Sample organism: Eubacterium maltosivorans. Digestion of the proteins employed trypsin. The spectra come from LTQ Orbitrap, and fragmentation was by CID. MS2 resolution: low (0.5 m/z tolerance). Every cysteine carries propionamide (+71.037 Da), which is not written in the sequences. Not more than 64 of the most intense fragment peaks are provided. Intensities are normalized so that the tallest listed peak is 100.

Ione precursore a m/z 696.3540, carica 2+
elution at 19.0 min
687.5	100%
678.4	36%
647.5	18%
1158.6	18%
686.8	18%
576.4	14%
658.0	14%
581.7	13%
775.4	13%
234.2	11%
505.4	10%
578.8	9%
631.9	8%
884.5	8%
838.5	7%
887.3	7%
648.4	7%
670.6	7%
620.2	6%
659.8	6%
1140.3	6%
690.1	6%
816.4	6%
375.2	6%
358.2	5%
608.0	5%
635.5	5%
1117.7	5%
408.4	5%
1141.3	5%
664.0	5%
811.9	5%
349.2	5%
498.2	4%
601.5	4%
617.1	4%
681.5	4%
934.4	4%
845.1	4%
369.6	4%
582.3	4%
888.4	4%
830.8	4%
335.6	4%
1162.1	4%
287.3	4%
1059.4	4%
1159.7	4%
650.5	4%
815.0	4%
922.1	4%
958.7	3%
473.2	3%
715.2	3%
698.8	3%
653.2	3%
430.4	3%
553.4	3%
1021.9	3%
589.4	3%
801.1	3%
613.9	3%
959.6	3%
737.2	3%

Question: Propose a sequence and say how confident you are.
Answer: ETSDALKAAGVDSK - 0.99

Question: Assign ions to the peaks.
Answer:
234.2 y2
349.2 y3
430.4 y4-H2O
505.4 y5
576.4 y6
581.7 y12 2+
589.4 a6
631.9 y13 2+
647.5 y7
648.4 y7 isotope
687.5 prec-H2O 2+
775.4 y8
816.4 b8
1158.6 b12
1159.7 b12 isotope

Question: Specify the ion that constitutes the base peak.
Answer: Peak at m/z 687.5, assigned prec-H2O 2+: the whole peptide after loss of water.